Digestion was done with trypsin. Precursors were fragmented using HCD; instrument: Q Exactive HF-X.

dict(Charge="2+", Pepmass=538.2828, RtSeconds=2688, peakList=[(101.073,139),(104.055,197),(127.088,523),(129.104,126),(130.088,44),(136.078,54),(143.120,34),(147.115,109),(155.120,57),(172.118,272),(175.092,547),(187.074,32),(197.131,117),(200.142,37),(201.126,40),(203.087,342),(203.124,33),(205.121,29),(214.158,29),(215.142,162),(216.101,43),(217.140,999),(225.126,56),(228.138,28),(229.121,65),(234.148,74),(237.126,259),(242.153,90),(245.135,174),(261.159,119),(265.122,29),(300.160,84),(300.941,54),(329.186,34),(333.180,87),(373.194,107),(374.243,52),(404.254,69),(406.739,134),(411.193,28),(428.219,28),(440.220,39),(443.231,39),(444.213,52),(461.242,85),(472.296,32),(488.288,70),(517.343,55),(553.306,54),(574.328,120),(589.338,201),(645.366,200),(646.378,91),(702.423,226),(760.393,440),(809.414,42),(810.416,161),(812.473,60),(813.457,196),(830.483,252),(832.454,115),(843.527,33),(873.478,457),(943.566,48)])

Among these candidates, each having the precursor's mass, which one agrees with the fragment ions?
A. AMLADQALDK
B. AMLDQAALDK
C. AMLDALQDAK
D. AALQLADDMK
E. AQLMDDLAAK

AMLDALQDAK, candidate C. b and y ions matched to peaks: 5 for A, 5 for B, 8 for C, 1 for D and 1 for E.

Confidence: 0.99
Interpreted peaks: {"175.092": "a2", "873.478": "y8", "760.393": "y7", "203.087": "b2", "645.366": "y6", "104.055": "immonium M", "101.073": "immonium Q", "129.104": "y1-H2O", "574.328": "y5", "147.115": "y1", "333.180": "y3", "461.242": "y4", "300.160": "LDA internal", "444.213": "y4-NH3", "130.088": "y1-NH3", "201.126": "y2-NH3", "443.231": "y4-H2O", "200.142": "y2-H2O", "428.219": "DALQ internal"}
Likely interfering peptide: MIQLTNLNK [z=2] - b2 245.135, y2 261.159, b3 373.194, y3 374.243, y4 488.288, y5 589.338, y6 702.423, y7 830.483, y8 943.566